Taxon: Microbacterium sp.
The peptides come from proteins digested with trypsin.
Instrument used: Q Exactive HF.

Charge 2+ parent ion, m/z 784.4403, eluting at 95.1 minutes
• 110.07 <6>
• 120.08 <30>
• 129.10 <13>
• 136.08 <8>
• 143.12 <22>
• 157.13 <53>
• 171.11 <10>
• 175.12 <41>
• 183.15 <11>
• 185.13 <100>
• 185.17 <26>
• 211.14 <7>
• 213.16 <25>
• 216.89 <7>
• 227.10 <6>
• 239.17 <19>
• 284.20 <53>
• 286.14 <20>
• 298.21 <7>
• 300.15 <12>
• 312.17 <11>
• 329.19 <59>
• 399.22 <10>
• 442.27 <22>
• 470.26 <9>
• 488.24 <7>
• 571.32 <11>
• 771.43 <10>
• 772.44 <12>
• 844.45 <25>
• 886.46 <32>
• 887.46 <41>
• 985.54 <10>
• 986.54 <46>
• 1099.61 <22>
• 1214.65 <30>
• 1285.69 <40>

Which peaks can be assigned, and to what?
175.12 [y1], 329.19 [y3], 442.27 [y4], 571.32 [y5], 771.43 [y7], 886.46 [y8], 985.54 [y9], 185.13 [b2], 284.20 [b3], 470.26 [b5], 312.17 [y3-17], 157.13 [a2], 143.12 [int(VA-28)], 171.11 [int(VA)], 183.15 [int(LP-28)], 185.17 [int(LV-28)], 211.14 [int(LP)], 213.16 [int(LV)], 286.14 [int(VAD)], 300.15 [int(ADL)], 399.22 [int(LVAD)]

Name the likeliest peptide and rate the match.
ALVADLVDTVELPGR
Estimated confidence: 99%
Next best: nothing close

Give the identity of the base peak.
The ion at m/z 185.13 is b2, corresponding to the first 2 residues (AL), charge 1+.